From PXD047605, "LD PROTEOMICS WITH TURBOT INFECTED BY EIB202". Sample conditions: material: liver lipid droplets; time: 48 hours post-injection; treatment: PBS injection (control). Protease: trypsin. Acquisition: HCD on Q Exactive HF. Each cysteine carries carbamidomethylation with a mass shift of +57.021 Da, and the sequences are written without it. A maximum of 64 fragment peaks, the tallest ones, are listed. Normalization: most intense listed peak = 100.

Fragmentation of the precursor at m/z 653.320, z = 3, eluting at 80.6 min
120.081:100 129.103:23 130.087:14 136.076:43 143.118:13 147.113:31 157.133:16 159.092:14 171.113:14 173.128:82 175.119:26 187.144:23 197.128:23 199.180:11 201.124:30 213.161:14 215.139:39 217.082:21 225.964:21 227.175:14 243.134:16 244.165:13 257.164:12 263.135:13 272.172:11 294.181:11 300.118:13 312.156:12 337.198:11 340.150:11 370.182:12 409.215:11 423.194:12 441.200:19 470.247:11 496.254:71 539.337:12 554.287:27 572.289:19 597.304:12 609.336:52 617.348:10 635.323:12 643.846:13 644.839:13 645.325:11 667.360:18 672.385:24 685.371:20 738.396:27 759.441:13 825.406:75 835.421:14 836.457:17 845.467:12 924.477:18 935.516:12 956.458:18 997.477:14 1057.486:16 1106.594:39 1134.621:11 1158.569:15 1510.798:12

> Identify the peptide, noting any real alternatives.
1) ELDTLITDTMSELSAYR (almost certain, 99%)

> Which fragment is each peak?
175.119,y1 +R
409.215,y3 +AY
496.254,y4 +S
609.336,y5 +L
825.406,y7 +SE
956.458,y8 +M
1057.486,y9 +T
243.134,b2 +EL
572.289,b5 +DTL
685.371,b6 +I
340.150,b3-H2O
441.200,b4-H2O
554.287,b5-H2O
667.360,b6-H2O
215.139,a2
136.076,Y immonium